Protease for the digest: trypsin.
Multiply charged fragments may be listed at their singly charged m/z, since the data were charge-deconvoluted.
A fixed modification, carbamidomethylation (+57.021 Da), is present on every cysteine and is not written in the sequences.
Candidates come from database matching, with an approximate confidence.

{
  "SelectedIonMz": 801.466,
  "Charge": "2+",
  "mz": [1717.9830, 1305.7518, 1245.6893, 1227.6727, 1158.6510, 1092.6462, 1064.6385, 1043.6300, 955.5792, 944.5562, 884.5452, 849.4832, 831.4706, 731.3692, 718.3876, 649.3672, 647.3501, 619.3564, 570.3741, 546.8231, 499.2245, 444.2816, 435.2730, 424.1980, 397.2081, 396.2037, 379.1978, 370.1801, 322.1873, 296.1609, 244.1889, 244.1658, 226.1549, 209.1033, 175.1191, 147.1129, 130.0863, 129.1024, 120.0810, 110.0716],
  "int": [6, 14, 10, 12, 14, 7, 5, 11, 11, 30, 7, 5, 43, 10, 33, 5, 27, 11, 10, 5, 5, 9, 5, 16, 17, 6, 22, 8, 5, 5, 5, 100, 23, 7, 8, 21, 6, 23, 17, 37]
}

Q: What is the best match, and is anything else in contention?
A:
1. [Gln->pyro-Glu]-QLATLHALLVDSLPK (prob. 99%)

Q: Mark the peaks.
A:
mz,ion
244.1658,y2
831.4706,b8
110.0716,imm(H)
718.3876,b7
944.5562,b9
647.3501,b6
129.1024,y1-H2O
226.1549,y2-H2O
379.1978,b4-H2O
147.1129,y1
397.2081,b4
1158.6510,b11
1227.6727,b12-H2O
1043.6300,b10
955.5792,y9
619.3564,a6
1245.6893,b12
444.2816,y4
1092.6462,y10
209.1033,internal HA
884.5452,y8
130.0863,y1-NH3
296.1609,b3
322.1873,internal LHA
546.8231,y10++
435.2730,internal LHAL

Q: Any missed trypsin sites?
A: No missed cleavages.

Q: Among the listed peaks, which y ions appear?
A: y1, y2, y4, y8, y9 and y10.

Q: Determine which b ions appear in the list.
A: b3, b4, b6, b7, b8, b9, b10, b11 and b12.